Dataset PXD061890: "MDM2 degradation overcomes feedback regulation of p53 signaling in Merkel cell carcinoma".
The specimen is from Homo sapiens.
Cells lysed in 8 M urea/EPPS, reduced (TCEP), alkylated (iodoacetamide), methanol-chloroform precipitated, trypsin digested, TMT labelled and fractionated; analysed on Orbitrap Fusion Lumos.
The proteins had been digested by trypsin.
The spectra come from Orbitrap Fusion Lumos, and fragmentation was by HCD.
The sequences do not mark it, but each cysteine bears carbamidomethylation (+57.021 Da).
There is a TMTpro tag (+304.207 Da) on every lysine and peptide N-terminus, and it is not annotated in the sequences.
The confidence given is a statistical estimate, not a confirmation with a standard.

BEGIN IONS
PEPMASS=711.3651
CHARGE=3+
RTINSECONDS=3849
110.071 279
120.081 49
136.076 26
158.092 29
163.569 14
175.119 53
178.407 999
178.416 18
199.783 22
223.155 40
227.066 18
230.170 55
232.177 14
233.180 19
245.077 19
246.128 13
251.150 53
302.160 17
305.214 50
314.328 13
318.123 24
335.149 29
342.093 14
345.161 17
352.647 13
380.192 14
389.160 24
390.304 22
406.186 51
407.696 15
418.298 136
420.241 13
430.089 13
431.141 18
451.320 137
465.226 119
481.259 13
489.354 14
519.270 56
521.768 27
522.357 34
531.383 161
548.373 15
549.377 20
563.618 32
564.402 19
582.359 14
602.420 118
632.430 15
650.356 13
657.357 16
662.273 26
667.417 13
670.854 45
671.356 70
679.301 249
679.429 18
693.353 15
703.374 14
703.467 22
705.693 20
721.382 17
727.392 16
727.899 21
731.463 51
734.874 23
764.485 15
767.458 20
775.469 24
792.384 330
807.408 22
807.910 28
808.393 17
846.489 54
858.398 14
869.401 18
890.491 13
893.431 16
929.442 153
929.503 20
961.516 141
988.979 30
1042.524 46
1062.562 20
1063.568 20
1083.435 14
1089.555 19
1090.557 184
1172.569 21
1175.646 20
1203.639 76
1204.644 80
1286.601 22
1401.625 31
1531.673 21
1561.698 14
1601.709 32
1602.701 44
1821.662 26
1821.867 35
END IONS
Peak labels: y1 +R 175.12, y2 +C 335.15, y3 +A 406.19, y4 +L 519.27, y5 +C 679.30, y6 +L 792.38, y7 +H 929.44, y7^2 465.23, y8 +L 1042.52, y8^2 521.77, y10 +DE 1286.60, y11 +D 1401.63, y13 +AE 1601.71, b1 +L 418.30, b2 +L 531.38, b3 +A 602.42, b4 +E 731.46, b5 +D 846.49, b6 +D 961.52, b7 +E 1090.56, b8 +L 1203.64, b9^2 +H 670.85, b10^2 +L 727.39, b11^2 +C 807.41, y1-NH3 158.09, y2-NH3 318.12, y3-NH3 389.16, y5-NH3 662.27, a1 390.30, a4 703.47, a7 1062.56, a8 1175.65, precursor-NH3^3 705.69, internal-LH-CO 223.16, internal-ED-H2O 227.07, internal-ED 245.08, internal-LH 251.15, internal-CLA 345.16, internal-ELH 380.19, internal-AEDD 431.14, immonium H 110.07, tag ion 305.21, b9^2 13C 671.36, b10^2 13C 727.90, b11^2 13C 807.91, a7 13C 1063.57, b8 13C 1204.64, y13 13C 1602.70
First choice: LLAEDDELHLCLACR, probability 99%
Modified residues: only the fixed ones; Chemical formula: C84[13C]7H151N23[15N]2O29S2; Intensity explained: 60%; Protein: 3-keto-steroid reductase/17-beta-hydroxysteroid dehydrogenase 7 (HSD17B7, P56937); Protein positions: 22-36; Species: Homo sapiens; Precursor neutral mass: 2131.073 Da; Residues the ladder does not order: none